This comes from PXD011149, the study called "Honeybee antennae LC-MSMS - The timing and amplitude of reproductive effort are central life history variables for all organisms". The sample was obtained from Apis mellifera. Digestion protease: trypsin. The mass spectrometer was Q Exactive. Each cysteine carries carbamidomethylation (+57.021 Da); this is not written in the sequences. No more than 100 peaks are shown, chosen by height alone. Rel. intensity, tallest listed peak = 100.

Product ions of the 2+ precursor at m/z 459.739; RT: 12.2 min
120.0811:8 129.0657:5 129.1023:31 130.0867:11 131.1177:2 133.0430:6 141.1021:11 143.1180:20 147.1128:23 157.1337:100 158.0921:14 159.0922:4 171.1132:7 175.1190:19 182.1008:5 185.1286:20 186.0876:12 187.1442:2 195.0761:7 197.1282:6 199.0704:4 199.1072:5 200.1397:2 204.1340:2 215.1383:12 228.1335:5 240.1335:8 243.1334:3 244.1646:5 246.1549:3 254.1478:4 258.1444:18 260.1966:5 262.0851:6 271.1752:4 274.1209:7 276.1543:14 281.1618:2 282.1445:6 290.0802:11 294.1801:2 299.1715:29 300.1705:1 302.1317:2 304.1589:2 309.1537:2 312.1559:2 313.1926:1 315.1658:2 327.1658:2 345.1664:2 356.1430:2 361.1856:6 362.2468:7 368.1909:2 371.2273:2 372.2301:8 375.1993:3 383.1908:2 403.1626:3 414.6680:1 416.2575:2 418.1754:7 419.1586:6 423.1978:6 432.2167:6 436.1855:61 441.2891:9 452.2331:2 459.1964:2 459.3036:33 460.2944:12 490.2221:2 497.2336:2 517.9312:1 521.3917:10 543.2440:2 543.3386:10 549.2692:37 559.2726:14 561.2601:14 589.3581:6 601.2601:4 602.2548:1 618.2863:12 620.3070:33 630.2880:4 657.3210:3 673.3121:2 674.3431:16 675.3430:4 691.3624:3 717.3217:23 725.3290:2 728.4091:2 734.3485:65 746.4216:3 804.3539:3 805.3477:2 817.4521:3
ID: ALNALCEK
Conf.: secure
Alternatives: none close
PTMs: only the fixed ones
Molecular formula: C38H67N11O13S
Calculated mass: 917.4641 Da
Share of listed intensity explained: 59%
Taxon: Apis mellifera
Residues the ladder does not order: A1-L2
Annotation:
y1 147.1128
y2 276.1543
y3 436.1855
y4 549.2692
y5 620.3070
y6 734.3485
b2 185.1286
b3 299.1715
y1-H2O 129.1023
y1-NH3 130.0867
y2-H2O 258.1444
y3-H2O 418.1754
y3-NH3 419.1586
y6-NH3 717.3217
b3-H2O 281.1618
b3-NH3 282.1445
a2 157.1337
a3 271.1752
int(NA-CO) 158.0921
int(NA) 186.0876
int(LN-CO) 200.1397
int(LN) 228.1335
int(CE-CO) 262.0851
int(LC) 274.1209
int(CE) 290.0802
int(LCE) 403.1626
imm C(cam) 133.0430